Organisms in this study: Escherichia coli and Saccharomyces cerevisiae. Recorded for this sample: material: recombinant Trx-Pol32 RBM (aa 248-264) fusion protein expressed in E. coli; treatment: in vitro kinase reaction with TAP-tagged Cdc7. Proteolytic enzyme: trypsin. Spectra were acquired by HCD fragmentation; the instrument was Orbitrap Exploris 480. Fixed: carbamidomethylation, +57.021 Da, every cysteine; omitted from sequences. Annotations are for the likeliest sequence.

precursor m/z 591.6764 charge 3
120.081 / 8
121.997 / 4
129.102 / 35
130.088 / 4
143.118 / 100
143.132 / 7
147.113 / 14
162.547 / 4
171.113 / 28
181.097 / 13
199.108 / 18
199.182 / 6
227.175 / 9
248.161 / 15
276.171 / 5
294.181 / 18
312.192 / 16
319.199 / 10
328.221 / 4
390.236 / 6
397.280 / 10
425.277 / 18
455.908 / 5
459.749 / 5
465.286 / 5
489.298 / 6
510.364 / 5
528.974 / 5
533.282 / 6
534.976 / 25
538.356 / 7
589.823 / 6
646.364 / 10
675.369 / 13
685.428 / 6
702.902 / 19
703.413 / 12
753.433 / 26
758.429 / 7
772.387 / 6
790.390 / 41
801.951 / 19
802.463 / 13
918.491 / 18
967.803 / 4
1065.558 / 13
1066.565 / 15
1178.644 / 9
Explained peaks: 147.113: y_1 | 248.161: y_2 | 319.199: y_3 | 390.236: y_4 | 489.298: y_5 | 675.369: y_7 | 790.390: y_8 | 918.491: y_9 | 459.749: y_9^2 | 1065.558: y_10 | 533.282: y_10^2 | 1178.644: y_11 | 589.823: y_11^2 | 646.364: y_12^2 | 702.902: y_13^2 | 753.433: y_14^2 | 801.951: y_15^2 | 534.976: y_15^3 | 171.113: b_2 | 129.102: y_1-H2O | 130.088: y_1-NH3 | 772.387: y_8-H2O | 143.118: a_2 | 181.097: int(PT-H2O) | 199.108: int(PT) | 199.182: int(LL-CO) | 227.175: int(LL) | 276.171: int(FK) | 294.181: int(IPT-H2O) | 312.192: int(IPT) | 328.221: int(TLL) | 425.277: int(IPTL) | 538.356: int(PTLLL) | 685.428: int(PTLLLF) | 120.081: imm. F | 1066.565: y_10+i
Peptide: GIPTLLLFKN[+0.9840]GEVAATK
Posterior probability: 99%
Modifications: deamidation on N10
Chemical formula: C82H137N19O24
Bonds covered: 14 of 16
Protein: Thioredoxin 1 (trxA, P0AA27)
Residues: 75-91
Neutral mass: 1772.007 Da
Order not shown by the fragments: G1-I2, G11-E12